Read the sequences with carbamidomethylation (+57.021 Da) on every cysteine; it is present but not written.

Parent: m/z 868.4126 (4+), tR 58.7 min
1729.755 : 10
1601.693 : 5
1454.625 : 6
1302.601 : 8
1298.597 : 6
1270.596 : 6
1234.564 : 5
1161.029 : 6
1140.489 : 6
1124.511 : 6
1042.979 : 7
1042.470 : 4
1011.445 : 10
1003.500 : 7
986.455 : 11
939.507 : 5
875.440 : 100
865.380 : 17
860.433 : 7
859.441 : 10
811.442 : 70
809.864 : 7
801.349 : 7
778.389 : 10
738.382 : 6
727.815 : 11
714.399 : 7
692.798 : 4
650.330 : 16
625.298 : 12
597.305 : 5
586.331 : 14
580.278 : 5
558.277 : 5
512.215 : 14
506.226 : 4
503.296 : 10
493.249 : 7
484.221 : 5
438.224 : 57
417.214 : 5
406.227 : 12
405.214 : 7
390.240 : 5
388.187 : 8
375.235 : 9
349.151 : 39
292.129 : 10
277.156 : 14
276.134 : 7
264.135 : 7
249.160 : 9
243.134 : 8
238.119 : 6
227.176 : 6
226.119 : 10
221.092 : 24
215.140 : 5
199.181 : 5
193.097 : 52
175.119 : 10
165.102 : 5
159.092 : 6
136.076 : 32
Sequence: GYQYLLEPGDFRHWN[+0.9840]EWGAFQPQM[+15.9949]QSLR
Confidence: 90%
Calculated mass: 3469.5938 Da; Share of listed intensity explained: 79%; Measured neutral mass: 3469.621 Da; Order taken from the database: G1-Y2, P8-A19, S26-L27
Identified fragments:
175.12  y1+
375.24  y3+
503.30  y4+
650.33  y5+
778.39  y6+
875.44  y7+
438.22  y7++
1003.50  y8+
1302.60  y21++
221.09  b2+
349.15  b3+
512.22  b4+
625.30  b5+
738.38  b6+
1161.03  b19++
1234.56  b20++
1298.60  b21++
586.33  y5-CH4SO+
811.44  y7-CH4SO+
406.23  y7-CH4SO++
939.51  y8-CH4SO+
493.25  y8-H2O++
1270.60  y21-CH4SO++
193.10  a2+
484.22  a4+
597.31  a5+
199.18  int LL-CO
215.14  int LE-CO
226.12  int QP
227.18  int LL
243.13  int LE
249.16  int YL-CO
264.14  int YQ-CO
276.13  int FQ
277.16  int YL
292.13  int YQ
390.24  int YLL
405.21  int QYL
136.08  Y immonium
159.09  W immonium

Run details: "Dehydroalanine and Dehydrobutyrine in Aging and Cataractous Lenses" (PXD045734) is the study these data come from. Material from Homo sapiens was analysed. Sample conditions: material: lens fiber cells; extract: urea-soluble fraction; lens region: inner nucleus. Digestion was done with trypsin. Setup: Q Exactive, HCD.